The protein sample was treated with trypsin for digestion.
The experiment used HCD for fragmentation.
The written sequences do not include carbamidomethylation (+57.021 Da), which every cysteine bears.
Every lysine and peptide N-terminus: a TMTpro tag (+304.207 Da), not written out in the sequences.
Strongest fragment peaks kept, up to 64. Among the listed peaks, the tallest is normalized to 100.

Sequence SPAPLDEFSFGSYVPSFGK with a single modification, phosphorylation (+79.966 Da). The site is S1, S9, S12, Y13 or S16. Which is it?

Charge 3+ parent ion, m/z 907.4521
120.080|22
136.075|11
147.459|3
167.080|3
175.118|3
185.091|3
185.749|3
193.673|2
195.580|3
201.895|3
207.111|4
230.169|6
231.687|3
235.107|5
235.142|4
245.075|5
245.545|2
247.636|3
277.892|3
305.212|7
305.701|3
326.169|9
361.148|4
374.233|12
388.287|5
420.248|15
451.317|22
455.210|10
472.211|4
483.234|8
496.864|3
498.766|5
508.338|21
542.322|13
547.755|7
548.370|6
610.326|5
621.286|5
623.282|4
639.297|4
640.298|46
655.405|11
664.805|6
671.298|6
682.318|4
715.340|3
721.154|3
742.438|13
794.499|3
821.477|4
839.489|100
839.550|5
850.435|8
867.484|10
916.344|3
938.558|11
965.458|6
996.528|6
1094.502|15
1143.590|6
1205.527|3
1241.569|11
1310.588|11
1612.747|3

Ion(s) b3 at 640.298, b7 at 1094.502 and b8 at 1241.569: match for S1, no match for S9. Evidence: b3 at 640.298, b7 at 1094.502 and b8 at 1241.569. Fits S1. Does not fit S12. b3 at 640.298, b7 at 1094.502 and b8 at 1241.569 can be matched with the modification on S1, but not with it on Y13. Localized to S1: S(ph)PAPLDEFSFGSYVPSFGK.

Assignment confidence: 99%
Marked peaks: immonium F at 120.080 | immonium Y at 136.075 | int PS-18 at 167.080 | int PS at 185.091 | int FS-28 at 207.111 | int FS at 235.107 | int DE at 245.075 | intact tag at 305.212 | int PLD at 326.169 | y5^2 at 420.248 | y1 at 451.317 | int PLDE at 455.210 | b1 at 472.211 | y2 at 508.338 | b3-98 at 542.322 | b3 at 640.298 | y3 at 655.405 | y4 at 742.438 | y5-18 at 821.477 | y5 at 839.489 | b5 at 850.435 | b6-98 at 867.484 | y6 at 938.558 | b6 at 965.458 | b7-98 at 996.528 | b7 at 1094.502 | b8-98 at 1143.590 | b8 at 1241.569 | b9-18 at 1310.588